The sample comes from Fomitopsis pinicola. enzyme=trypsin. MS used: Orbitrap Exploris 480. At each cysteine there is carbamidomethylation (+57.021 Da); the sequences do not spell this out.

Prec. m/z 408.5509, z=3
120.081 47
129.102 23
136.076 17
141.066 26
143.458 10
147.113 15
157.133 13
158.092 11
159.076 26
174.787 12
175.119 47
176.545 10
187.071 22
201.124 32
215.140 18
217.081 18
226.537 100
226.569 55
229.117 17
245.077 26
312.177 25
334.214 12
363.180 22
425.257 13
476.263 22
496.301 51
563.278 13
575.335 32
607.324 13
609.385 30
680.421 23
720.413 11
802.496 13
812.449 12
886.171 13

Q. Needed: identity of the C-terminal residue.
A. Arginine (R).

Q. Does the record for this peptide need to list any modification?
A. None to report.

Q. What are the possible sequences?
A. ADLDEAIALHR [99%]

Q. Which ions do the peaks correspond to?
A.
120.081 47 n/a
129.102 23 n/a
136.076 17 n/a
141.066 26 n/a
143.458 10 n/a
147.113 15 n/a
157.133 13 n/a
158.092 11 y1-NH3
159.076 26 a2
174.787 12 n/a
175.119 47 y1
176.545 10 n/a
187.071 22 b2
201.124 32 n/a
215.140 18 n/a
217.081 18 n/a
226.537 100 n/a
226.569 55 n/a
229.117 17 n/a
245.077 26 n/a
312.177 25 y2
334.214 12 n/a
363.180 22 n/a
425.257 13 n/a
476.263 22 n/a
496.301 51 y4
563.278 13 n/a
575.335 32 n/a
607.324 13 n/a
609.385 30 y5
680.421 23 y6
720.413 11 n/a
802.496 13 n/a
812.449 12 n/a
886.171 13 n/a

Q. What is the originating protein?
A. CHAT domain-containing protein (FOMPIDRAFT_83684, S8FYU5, Fomitopsis schrenkii), residues 42 to 52.